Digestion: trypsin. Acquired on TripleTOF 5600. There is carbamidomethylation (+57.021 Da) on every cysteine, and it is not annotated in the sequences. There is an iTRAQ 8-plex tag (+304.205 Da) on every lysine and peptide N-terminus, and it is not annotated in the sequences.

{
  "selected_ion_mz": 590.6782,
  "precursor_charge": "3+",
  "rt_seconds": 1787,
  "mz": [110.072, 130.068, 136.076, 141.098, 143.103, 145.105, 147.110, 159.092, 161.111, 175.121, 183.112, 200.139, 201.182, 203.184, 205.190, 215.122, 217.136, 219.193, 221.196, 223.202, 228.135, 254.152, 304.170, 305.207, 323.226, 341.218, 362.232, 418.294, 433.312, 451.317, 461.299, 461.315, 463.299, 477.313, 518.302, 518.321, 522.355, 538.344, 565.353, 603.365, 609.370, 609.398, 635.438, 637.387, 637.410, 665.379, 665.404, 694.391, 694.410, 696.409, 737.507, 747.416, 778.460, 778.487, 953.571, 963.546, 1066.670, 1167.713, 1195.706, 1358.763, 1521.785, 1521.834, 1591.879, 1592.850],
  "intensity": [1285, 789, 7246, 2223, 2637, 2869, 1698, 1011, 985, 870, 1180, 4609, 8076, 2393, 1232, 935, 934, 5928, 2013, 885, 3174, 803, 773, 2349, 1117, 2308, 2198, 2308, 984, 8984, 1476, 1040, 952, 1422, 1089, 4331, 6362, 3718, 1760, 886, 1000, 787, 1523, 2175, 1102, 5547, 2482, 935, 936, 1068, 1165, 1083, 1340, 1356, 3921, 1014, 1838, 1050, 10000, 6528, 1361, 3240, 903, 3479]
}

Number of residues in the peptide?
Peptide length = 11 residues.

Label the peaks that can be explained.
  451.32 y1 +K
  565.35 y2 +N
  694.41 y3 +E
  362.23 b1 +G
  461.30 b2 +V
  518.32 b3 +G
  665.40 b4 +F
  778.49 b5 +I
  963.55 b7 +AN
  433.31 a2

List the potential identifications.
GVGFIANLENK
Confidence: 0.99
Competing matches: none

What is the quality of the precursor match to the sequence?
Theory gives m/z 590.6838; the error is then -9.5 ppm.

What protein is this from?
glutamate synthase (ferredoxin) (Ahy_B06g080360, A0A444YHX7), residues 110 to 120 (not unique: other genes encoding it, 1).

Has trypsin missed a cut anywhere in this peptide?
No, none.

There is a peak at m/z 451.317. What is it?
m/z 451.317 is due to y1, that is, the last residue (K), charge 1+.